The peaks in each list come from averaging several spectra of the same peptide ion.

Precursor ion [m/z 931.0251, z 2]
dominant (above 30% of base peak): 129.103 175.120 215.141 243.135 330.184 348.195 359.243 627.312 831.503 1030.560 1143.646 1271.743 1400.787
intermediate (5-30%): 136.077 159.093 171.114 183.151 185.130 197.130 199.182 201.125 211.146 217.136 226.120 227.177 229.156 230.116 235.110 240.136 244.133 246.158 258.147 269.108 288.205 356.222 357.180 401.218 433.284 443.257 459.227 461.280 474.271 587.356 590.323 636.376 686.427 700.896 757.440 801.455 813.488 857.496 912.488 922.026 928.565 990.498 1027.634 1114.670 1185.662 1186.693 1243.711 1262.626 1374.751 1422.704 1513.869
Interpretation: FSLLEKLTQDVLDIAR
P(correct): 99%
Modifications: none
Bonds covered: 14 of 15
Source protein: Dihydroneopterin triphosphate 2'-epimerase (folX, P0AC19)
Taxon: Escherichia coli
Annotated peaks: y1 (175.120), internal IA (185.130), internal LT-H2O (197.130), internal LL-CO (199.182), internal SL (201.125), internal LT (215.141), internal LL (227.177), internal TQ (230.116), b2 (235.110), internal EK-H2O (240.136), internal LE (243.135), y2 (246.158), internal EK (258.147), b3-H2O (330.184), b3 (348.195), internal LLE (356.222), y3 (359.243), a4 (433.284), internal SLLE (443.257), b4 (461.280), y4 (474.271), y5 (587.356), b5 (590.323), y11++ (636.376), y6 (686.427), y12++ (700.896), y13++ (757.440), y7 (801.455), b7-H2O (813.488), b7 (831.503), y15++ (857.496), y8-NH3 (912.488), precursor-H2O++ (922.026), y9 (1030.560), y10 (1143.646), y11 (1271.743), y12 (1400.787), y13 (1513.869)

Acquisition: Sample source (organism): Escherichia coli. Fragmented by HCD.